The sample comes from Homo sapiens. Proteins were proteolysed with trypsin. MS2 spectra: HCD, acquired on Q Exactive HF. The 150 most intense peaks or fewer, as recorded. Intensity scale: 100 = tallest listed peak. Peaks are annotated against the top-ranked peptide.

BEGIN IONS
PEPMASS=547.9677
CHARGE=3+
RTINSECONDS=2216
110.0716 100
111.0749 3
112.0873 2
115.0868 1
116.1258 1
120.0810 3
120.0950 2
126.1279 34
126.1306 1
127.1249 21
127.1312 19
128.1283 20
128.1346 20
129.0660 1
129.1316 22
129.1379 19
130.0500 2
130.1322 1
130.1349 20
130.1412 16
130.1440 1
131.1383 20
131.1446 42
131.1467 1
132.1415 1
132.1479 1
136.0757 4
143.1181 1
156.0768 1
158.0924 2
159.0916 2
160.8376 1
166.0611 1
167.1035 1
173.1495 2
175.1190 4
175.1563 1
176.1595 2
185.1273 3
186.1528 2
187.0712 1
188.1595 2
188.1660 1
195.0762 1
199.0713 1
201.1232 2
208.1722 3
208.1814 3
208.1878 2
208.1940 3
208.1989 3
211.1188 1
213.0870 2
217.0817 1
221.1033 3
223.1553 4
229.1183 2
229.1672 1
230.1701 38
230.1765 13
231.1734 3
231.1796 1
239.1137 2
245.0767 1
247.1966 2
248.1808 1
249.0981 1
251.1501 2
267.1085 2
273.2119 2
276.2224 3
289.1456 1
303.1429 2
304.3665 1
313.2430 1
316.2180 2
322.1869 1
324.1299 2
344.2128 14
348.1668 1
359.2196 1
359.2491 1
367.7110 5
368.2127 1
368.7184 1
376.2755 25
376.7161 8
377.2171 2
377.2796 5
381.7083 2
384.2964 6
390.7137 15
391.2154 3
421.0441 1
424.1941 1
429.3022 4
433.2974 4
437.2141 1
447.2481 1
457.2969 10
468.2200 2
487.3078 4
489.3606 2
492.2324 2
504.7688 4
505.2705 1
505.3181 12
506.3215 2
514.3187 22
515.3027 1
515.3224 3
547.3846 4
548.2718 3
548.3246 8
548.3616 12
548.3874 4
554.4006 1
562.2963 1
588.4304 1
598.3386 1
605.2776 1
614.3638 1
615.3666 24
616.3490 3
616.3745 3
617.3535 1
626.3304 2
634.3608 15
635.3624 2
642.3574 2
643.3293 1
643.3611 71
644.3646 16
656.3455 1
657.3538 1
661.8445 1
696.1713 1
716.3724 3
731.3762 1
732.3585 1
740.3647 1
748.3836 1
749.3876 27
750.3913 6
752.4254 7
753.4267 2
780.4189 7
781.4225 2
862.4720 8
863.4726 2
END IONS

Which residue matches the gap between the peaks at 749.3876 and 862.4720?
Gap: 113.0844 | Match: leucine or isoleucine (L/I) | Residue mass: 113.0841

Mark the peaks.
[(376.28, "y1 +K(+229.16)"), (505.32, "y2 +E"), (634.36, "y3 +E"), (749.39, "y4 +D"), (862.47, "y5 +I"), (344.21, "b1 +(+229.16)-N"), (457.30, "b2 +L"), (514.32, "b3 +G"), (643.36, "b4 +E"), (780.42, "b5 +H"), (390.71, "b5²⁺"), (504.77, "b7²⁺ +ID"), (359.25, "y1-NH3"), (487.31, "y2-H2O"), (616.35, "y3-H2O"), (731.38, "y4-H2O"), (732.36, "y4-NH3"), (626.33, "b4-NH3"), (381.71, "b5-H2O²⁺"), (316.22, "a1"), (429.30, "a2"), (615.37, "a4"), (752.43, "a5"), (187.07, "internal GE"), (201.12, "internal ID-CO"), (217.08, "internal DE-CO"), (223.16, "internal HI-CO"), (229.12, "internal ID"), (239.11, "internal EH-CO"), (245.08, "internal DE"), (249.10, "internal EH-H2O"), (251.15, "internal HI"), (267.11, "internal EH"), (324.13, "internal GEH"), (437.21, "internal LGEH"), (110.07, "Imm-H"), (230.17, "intact tag"), (126.13, "tag reporter"), (126.13, "tag reporter"), (127.12, "tag reporter"), (127.13, "tag reporter"), (128.13, "tag reporter"), (128.13, "tag reporter"), (129.13, "tag reporter"), (129.14, "tag reporter"), (130.13, "tag reporter"), (130.13, "tag reporter"), (130.14, "tag reporter"), (130.14, "tag reporter"), (131.14, "tag reporter"), (131.14, "tag reporter"), (131.15, "tag reporter"), (111.07, "Imm-H+i"), (132.14, "tag reporter+i"), (132.15, "tag reporter+i"), (231.17, "intact tag+i"), (377.28, "y1+i"), (391.22, "b5²⁺+i"), (505.27, "b7²⁺+i"), (506.32, "y2+i"), (515.32, "b3+i"), (616.37, "a4+i"), (617.35, "y3-H2O+i"), (635.36, "y3+i"), (644.36, "b4+i"), (750.39, "y4+i"), (753.43, "a5+i"), (781.42, "b5+i"), (863.47, "y5+i")]

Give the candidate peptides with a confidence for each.
(+229.16)-NLGEHIDEEK(+229.16)
Chance of being right: 0.99
Also possible: none

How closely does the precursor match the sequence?
Using the theoretical m/z of 547.9665, one obtains an error of +2.3 ppm.

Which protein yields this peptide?
2-5A-dependent ribonuclease (RNASEL, Q05823), residues 668 to 677.